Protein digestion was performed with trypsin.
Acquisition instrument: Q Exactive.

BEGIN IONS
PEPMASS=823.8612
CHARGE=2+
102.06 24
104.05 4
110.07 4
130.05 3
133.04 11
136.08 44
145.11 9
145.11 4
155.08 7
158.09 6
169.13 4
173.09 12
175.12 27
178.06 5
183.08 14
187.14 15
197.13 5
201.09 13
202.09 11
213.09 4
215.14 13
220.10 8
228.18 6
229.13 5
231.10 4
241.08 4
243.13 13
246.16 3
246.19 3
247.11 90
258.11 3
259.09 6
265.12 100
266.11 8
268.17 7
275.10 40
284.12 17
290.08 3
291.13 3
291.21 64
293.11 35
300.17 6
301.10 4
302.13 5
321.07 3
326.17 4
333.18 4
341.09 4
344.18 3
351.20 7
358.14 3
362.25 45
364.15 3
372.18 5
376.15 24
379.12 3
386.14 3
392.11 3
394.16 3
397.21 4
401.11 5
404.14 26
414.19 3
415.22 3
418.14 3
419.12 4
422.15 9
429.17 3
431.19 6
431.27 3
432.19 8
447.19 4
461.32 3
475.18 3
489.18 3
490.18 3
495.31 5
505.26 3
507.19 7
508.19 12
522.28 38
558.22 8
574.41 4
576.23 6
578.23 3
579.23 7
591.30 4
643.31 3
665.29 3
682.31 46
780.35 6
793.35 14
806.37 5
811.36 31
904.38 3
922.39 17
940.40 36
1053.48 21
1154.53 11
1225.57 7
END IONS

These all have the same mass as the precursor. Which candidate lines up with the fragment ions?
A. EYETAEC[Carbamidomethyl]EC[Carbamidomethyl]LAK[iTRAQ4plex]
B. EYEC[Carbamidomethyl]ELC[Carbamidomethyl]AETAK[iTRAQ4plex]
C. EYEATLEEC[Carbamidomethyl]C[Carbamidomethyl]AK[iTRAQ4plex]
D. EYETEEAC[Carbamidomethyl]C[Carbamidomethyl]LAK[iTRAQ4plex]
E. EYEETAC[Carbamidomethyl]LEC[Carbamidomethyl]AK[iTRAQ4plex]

C, peptide EYEATLEEC[Carbamidomethyl]C[Carbamidomethyl]AK[iTRAQ4plex].

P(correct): 0.99
Peak annotations:
102.06  a1
133.04  C(cam) immonium
136.08  Y immonium
145.11  cleaved tag
155.08  internal-AT-H2O
173.09  internal-AT
183.08  internal-EA-H2O
187.14  internal-TL-CO
197.13  internal-TL-H2O
201.09  internal-EA
215.14  internal-TL
231.10  internal-EE-CO
241.08  internal-EE-H2O
243.13  internal-LE
259.09  internal-EE
265.12  a2
275.10  b2-H2O
284.12  internal-EAT-H2O
290.08  internal-EC[Carbamidomethyl]
291.21  y1
293.11  b2
302.13  internal-EAT
321.07  internal-C[Carbamidomethyl]C[Carbamidomethyl]
326.17  internal-TLE-H2O
344.18  internal-TLE
362.25  y2
364.15  internal-YEA
372.18  internal-LEE
392.11  internal-C[Carbamidomethyl]C[Carbamidomethyl]A
394.16  a3
401.11  internal-EEC[Carbamidomethyl]-H2O
404.14  b3-H2O
415.22  internal-EATL
419.12  internal-EEC[Carbamidomethyl]
422.15  b3
475.18  b4-H2O
505.26  y3-NH3
522.28  y3
576.23  b5-H2O
665.29  y4-NH3
682.31  y4
793.35  y5-H2O
811.36  y5
922.39  y6-H2O
940.40  y6
1053.48  y7
1154.53  y8
1225.57  y9